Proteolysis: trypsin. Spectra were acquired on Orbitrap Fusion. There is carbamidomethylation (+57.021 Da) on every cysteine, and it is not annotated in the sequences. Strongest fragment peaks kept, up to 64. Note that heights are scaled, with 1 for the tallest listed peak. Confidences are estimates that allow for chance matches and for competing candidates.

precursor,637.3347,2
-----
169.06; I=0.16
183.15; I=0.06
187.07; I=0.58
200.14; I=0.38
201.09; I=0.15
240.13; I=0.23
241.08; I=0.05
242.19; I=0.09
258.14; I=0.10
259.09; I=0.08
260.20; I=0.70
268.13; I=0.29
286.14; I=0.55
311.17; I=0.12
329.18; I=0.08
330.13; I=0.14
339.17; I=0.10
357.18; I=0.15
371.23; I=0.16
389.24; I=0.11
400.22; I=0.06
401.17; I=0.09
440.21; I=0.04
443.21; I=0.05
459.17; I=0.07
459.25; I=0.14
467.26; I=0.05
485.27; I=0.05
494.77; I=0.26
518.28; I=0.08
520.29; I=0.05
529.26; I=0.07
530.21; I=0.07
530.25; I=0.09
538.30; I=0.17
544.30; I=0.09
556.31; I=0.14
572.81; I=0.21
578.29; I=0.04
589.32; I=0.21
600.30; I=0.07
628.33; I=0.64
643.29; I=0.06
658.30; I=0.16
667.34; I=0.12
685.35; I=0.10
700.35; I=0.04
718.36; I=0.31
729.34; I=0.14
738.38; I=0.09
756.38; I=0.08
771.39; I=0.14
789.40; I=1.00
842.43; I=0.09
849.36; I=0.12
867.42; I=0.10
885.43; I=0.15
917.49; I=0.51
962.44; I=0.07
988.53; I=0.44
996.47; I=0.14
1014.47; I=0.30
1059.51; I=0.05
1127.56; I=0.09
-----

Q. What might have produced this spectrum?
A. EGVAKAEAEEIK
Probability: 99%

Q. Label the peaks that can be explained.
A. {"169.06": "b2-H2O+", "187.07": "b2+", "200.14": "int AK", "201.09": "int AE", "241.08": "int EE-H2O", "242.19": "y2-H2O+", "258.14": "a3+", "259.09": "int EE", "260.20": "y2+", "268.13": "b3-H2O+", "286.14": "b3+", "329.18": "a4+", "330.13": "int EAE", "339.17": "b4-H2O+", "357.18": "b4+", "371.23": "y3-H2O+", "389.24": "y3+", "400.22": "int AKAE", "401.17": "int AEAE", "443.21": "b9++", "459.17": "int EAEE", "459.25": "y8++", "467.26": "b5-H2O+", "485.27": "b5+", "494.77": "y9++", "518.28": "y4+", "538.30": "b6-H2O+", "544.30": "y10++", "556.31": "b6+", "572.81": "y11++", "589.32": "y5+", "628.33": "prec-H2O++", "667.34": "b7-H2O+", "685.35": "b7+", "700.35": "y6-H2O+", "718.36": "y6+", "738.38": "b8-H2O+", "756.38": "b8+", "771.39": "y7-H2O+", "789.40": "y7+", "867.42": "b9-H2O+", "885.43": "b9+", "917.49": "y8+", "988.53": "y9+", "996.47": "b10-H2O+", "1014.47": "b10+", "1127.56": "b11+"}

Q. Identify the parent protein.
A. Large ribosomal subunit protein bL12 (rplL, Q5LMQ4, Ruegeria pomeroyi), residues 101 to 112.

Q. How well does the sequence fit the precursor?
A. -1.0 ppm, based on a calculated m/z of 637.3353.